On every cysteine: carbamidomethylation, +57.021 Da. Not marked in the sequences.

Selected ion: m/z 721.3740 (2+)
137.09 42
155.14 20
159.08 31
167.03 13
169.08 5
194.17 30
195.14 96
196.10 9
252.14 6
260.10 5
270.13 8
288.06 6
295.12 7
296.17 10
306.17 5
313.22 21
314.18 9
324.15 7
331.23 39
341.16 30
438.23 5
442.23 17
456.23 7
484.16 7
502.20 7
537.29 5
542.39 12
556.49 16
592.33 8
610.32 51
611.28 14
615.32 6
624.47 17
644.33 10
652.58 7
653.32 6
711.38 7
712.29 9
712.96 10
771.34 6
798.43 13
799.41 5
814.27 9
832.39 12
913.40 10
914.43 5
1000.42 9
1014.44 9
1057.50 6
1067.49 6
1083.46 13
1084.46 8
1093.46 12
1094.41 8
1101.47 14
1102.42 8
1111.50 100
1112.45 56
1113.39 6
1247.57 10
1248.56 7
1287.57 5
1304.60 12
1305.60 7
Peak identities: 155.14 y1; 341.16 y2; 442.23 y3; 610.32 y5; 711.38 y6; 798.43 y7; 913.40 y8; 1014.44 y9; 1111.50 y10; 556.49 y10++; 1247.57 y11; 624.47 y11++; 1304.60 y12; 195.14 b2; 331.23 b3; 644.33 b6; 832.39 b8; 1000.42 b10; 1101.47 b11; 1287.57 b12; 137.09 y1-H2O; 324.15 y2-NH3; 592.33 y5-H2O; 1093.46 y10-H2O; 615.32 y11-H2O++; 313.22 b3-H2O; 1083.46 b11-H2O; 167.03 a2; 712.29 parent-H2O++; 159.08 immonium W; 611.28 y5 isotope; 799.41 y7 isotope; 914.43 y8 isotope; 1102.42 b11 isotope; 1112.45 y10 isotope; 1248.56 y11 isotope; 1305.60 y12 isotope
Matches: {"HGK(+8.01)PTDSTPATWK(+8.01)": 0.99}
Modified residues: a heavy SILAC label on K3 and a heavy SILAC label on K13
Monoisotopic mass: 1440.7332 Da
Mass error: +0.2 ppm
Bonds covered: 11 of 12
Taxon: Homo sapiens
Observed mass: 1440.733 Da
Order not shown by the fragments: P9-A10

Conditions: Taxonomy: Homo sapiens. Data acquired on Orbitrap Fusion. Fragment tolerance: 0.5 m/z.